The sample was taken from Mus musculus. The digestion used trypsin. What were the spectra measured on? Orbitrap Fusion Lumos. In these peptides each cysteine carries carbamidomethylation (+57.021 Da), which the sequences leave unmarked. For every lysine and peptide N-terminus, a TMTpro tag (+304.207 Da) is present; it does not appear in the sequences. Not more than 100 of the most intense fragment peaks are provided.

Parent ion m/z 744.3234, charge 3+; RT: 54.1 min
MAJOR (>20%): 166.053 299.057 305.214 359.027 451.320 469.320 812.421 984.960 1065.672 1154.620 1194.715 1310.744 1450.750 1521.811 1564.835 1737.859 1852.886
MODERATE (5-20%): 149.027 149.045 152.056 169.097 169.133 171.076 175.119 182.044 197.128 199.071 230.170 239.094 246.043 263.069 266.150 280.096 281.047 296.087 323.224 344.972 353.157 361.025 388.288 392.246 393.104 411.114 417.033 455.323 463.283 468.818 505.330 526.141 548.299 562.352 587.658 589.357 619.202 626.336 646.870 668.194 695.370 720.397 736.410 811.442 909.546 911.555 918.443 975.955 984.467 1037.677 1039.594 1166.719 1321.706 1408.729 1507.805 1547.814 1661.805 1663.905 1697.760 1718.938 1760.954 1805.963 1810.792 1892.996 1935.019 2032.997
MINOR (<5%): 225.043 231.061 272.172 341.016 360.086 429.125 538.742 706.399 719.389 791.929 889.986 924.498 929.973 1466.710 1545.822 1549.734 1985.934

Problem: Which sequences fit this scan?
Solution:
#1 SLKEEDES[Phospho]DDDNM[Oxidation] (secure, 99%)

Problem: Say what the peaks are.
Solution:
  1310.744 b6
  469.320 b3²⁺
  166.053 y1
  305.214 intact tag
  812.421 b9-H3PO4²⁺
  392.246 b1
  720.397 b7²⁺
  263.069 y2-NH3
  280.096 y2
  505.330 b2
  646.870 b6-H2O²⁺
  984.467 b12-H3PO4²⁺
  589.357 b5-H2O²⁺

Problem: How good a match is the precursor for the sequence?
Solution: The calculated value is m/z 744.3233, and the resulting error is +0.1 ppm.

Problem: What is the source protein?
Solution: Proteasome subunit alpha type-3 (Psma3, O70435), residues 243 to 255.

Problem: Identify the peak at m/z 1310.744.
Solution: What appears at m/z 1310.744 is b6, namely the first 6 residues (SLKEED), charge 1+.